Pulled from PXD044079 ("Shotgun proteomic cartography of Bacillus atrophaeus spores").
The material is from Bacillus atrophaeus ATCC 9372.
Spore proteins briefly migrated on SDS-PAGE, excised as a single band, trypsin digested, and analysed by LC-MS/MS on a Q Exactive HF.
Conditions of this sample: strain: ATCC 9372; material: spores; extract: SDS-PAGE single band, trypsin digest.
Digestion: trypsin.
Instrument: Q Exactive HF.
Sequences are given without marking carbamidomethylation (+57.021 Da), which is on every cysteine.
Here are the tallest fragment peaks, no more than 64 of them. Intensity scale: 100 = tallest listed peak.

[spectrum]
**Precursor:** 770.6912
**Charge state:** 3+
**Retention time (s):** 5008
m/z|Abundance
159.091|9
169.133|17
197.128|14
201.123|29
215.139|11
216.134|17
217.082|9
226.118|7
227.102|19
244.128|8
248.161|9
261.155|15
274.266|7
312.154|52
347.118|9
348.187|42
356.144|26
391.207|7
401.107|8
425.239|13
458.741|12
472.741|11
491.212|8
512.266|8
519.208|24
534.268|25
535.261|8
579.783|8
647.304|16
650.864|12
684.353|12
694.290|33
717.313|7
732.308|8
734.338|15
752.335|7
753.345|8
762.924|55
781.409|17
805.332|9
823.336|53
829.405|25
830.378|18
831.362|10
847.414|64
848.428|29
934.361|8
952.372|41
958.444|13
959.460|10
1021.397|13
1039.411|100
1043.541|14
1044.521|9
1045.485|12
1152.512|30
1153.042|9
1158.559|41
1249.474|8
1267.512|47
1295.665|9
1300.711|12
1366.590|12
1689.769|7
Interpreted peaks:
- 261.155: y2 +NK
- 348.187: y3 +S
- 534.268: y4 +W
- 694.290: y5 +C
- 823.336: y6 +E
- 952.372: y7 +E
- 1039.411: y8 +S
- 1152.512: y9 +L
- 1267.512: y10 +D
- 1366.590: y11 +V
- 201.123: b2 +IS
- 684.353: b6
- 847.414: b7 +Y
- 472.741: b8²⁺ +P
- 1043.541: b9 +V
- 1158.559: b10 +D
- 579.783: b10²⁺
- 244.128: y2-NH3
- 805.332: y6-H2O
- 934.361: y7-H2O
- 1021.397: y8-H2O
- 829.405: b7-H2O
- 830.378: b7-NH3
- 169.133: internal-PV-CO
- 197.128: internal-PV
- 216.134: internal-SK
- 217.082: internal-SE
- 227.102: internal-PE
- 312.154: internal-PVD
- 347.118: internal-CW
- 356.144: internal-PEE
- 425.239: internal-PVDL
- 512.266: internal-PVDLS
- 519.208: internal-PEEY
- 159.091: W immonium
Best match: ISKPEEYPVDLSEECWSNK
Probability correct: 99%
Mass error: -0.2 ppm
Cleavages seen: 13 of 18
From protein: Nicotinate phosphoribosyltransferase (BATR1942_13725, A0ABM5M0H2)
Location: 453-471
Taxon: Bacillus atrophaeus
Precursor neutral mass: 2309.052 Da